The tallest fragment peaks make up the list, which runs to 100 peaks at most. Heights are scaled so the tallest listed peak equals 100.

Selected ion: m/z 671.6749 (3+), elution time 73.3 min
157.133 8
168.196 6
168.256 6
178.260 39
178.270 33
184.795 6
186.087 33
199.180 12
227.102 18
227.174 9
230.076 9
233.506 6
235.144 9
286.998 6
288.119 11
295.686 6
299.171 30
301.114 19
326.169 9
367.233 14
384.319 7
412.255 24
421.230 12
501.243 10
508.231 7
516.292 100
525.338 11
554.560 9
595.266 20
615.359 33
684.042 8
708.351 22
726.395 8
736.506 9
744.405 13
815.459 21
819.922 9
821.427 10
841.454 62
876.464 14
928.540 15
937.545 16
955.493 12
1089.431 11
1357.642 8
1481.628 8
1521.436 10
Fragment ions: b2 = 186.09; int IL-CO = 199.18; int PE = 227.10; int IL = 227.17; int TGE = 288.12; b3 = 299.17; int GEN = 301.11; int PEV = 326.17; b4 = 412.26; y7 2+ = 421.23; y4 = 516.29; b5 = 525.34; y5 = 615.36; y6-H2O = 726.40; y6 = 744.41; y7 = 841.45; y8 = 955.49; y12 = 1357.64
Peptide call: ANILIMDTGENPEVPFPR [0.99]
Modifications: none
Elemental formula: C89H141N23O28S
Calculated mass: 2012.0037 Da
Mass error: -0.4 ppm
Matched intensity: 54%
Bond coverage: 10 of 17
Protein match: V-type proton ATPase subunit a (ATP6V0A1, A0A2I3LMH7)
Protein positions: 75-92
Residues the ladder does not order: A1-N2, D7-E10, P15-R18

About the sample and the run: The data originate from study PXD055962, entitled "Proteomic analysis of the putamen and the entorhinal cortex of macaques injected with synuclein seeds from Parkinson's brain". Conditions of this sample: organism: Papio (baboon). The digesting enzyme was trypsin. The peptide ions were fragmented by HCD; the mass spectrometer was Orbitrap Fusion Lumos.